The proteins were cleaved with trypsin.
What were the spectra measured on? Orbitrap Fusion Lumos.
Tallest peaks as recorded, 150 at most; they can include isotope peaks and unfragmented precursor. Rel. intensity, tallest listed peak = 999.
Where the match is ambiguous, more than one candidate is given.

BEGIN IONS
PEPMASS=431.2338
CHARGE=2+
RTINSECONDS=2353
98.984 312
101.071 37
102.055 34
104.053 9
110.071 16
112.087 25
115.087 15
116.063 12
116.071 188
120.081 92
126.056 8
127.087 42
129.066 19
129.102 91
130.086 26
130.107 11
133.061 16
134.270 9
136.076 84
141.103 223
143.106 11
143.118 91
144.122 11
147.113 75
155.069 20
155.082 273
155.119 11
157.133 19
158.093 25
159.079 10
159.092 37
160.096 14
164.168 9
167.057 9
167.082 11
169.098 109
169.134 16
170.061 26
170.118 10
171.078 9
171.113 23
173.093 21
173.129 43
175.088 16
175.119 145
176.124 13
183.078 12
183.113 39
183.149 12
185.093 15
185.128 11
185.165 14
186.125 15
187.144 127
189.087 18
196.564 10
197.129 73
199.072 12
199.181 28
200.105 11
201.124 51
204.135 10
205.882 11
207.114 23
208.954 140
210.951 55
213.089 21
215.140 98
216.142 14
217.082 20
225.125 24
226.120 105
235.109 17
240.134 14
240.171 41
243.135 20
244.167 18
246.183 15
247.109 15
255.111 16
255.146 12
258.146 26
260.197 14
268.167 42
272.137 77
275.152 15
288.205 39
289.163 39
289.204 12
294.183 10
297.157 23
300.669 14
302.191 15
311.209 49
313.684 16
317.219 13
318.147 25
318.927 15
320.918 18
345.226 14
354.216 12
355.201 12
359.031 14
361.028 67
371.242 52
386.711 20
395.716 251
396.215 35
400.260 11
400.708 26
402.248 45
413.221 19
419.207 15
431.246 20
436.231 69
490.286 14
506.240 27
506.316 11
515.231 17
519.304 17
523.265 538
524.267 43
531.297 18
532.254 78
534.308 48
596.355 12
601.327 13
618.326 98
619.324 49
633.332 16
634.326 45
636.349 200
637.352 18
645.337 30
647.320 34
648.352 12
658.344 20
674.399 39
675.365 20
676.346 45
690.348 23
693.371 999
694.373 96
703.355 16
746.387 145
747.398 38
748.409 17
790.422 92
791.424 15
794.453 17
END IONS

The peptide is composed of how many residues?
It contains 8 residues.

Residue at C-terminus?
Arginine, i.e. R.

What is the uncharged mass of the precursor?
860.453 Da. Working: subtract the proton mass 1.00728 from the m/z, then multiply by 2.

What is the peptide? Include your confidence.
APGISFNR
Confidence in the match: very high, 99%

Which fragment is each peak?
175.119: y1, 289.163: y2, 436.231: y3, 523.265: y4, 636.349: y5, 693.371: y6, 790.422: y7, 395.716: y7^2+, 169.098: b2, 226.120: b3, 158.093: y1-NH3, 272.137: y2-NH3, 419.207: y3-NH3, 506.240: y4-NH3, 675.365: y6-H2O, 676.346: y6-NH3, 386.711: y7-H2O^2+, 141.103: a2, 127.087: int. PG-CO, 143.118: int. GI-CO, 155.082: int. PG, 171.113: int. GI, 173.129: int. IS-CO, 183.113: int. IS-H2O, 201.124: int. IS, 207.114: int. SF-CO, 235.109: int. SF, 240.134: int. GIS-H2O, 258.146: int. GIS, 268.167: int. PGI, 355.201: int. PGIS, 112.087: R-NH3 immonium, 120.081: F immonium, 144.122: int. GI-CO M+1, 176.124: y1 M+1, 396.215: y7^2+ M+1, 524.267: y4 M+1, 637.352: y5 M+1, 694.373: y6 M+1, 791.424: y7 M+1

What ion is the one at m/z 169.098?
m/z 169.098 is due to b2, that is, the first 2 residues (AP), charge 1+.

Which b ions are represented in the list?
b2 and b3.